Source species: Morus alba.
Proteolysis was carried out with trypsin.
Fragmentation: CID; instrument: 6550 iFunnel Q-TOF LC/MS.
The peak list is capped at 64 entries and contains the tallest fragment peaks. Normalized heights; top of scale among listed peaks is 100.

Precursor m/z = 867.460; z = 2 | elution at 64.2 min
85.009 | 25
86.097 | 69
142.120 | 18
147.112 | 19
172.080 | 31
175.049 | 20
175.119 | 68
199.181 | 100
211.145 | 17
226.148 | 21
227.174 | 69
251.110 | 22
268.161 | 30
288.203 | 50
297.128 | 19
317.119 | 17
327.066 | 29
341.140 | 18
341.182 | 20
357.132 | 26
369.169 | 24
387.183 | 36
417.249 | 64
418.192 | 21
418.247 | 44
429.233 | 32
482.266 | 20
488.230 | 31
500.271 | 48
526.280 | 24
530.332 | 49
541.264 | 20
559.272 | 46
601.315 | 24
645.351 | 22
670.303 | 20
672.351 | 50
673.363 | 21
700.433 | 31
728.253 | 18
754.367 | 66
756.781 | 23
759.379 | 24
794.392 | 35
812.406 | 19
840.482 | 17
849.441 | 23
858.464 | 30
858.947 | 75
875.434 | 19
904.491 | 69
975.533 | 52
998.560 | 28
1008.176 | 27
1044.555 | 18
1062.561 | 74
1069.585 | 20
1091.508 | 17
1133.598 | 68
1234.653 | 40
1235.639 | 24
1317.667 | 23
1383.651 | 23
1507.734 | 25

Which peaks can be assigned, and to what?
175.119 (y1+ +R), 288.203 (y2+ +L), 417.249 (y3+ +E), 530.332 (y4+ +I), 700.433 (y6+ +GL), 904.491 (y8+ +GM(+15.99)), 975.533 (y9+ +A), 1062.561 (y10+ +S), 1133.598 (y11+ +A), 1234.653 (y12+ +T), 1507.734 (y15+ +SDA), 754.367 (y15++), 227.174 (b2+ +LI), 429.233 (b4+ +SD), 500.271 (b5+ +A), 601.315 (b6+ +T), 672.351 (b7+ +A), 759.379 (b8+ +S), 1091.508 (b12+), 1317.667 (b14+ +LI), 998.560 (y10-CH4SO+), 1044.555 (y10-H2O+), 482.266 (b5-H2O+), 812.406 (b9-H2O+), 199.181 (a2+), 858.464 (precursor-H2O++), 858.947 (precursor-NH3++), 86.097 (Imm-L/I)

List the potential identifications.
LISDATASAGM(+15.99)GLIELR
Confidence: 99%
Also possible: -

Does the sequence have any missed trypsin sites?
Count: 0.